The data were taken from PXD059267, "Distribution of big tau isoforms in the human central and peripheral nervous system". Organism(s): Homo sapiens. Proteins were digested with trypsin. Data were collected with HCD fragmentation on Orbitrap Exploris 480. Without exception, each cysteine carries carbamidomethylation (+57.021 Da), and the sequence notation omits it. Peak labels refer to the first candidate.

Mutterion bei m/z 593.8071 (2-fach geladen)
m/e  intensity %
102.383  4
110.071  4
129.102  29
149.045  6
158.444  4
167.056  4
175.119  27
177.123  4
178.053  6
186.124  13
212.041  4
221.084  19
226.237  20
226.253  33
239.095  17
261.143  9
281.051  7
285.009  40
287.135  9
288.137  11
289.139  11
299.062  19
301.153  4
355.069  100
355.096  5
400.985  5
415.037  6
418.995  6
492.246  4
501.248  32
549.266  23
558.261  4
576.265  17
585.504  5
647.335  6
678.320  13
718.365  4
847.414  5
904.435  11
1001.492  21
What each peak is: y7 647.335, y8 +A 718.365, y9 +E 847.414, y10 +G 904.435, y11 +P 1001.492, y11^2 501.248, b2 +GK 186.124, b11^2 492.246, y1-18 129.102
Potential peptides: {"GKPGEAGAEVSGK": "99%"}
PTMs: none | Monoisotopic mass: 1185.5990 Da | Mass error: +0.6 ppm | Share of listed intensity explained: 22% | From protein: Periaxin (PRX, Q9BXM0) | Order taken from the database: G1-K2, G7-S11, G12-K13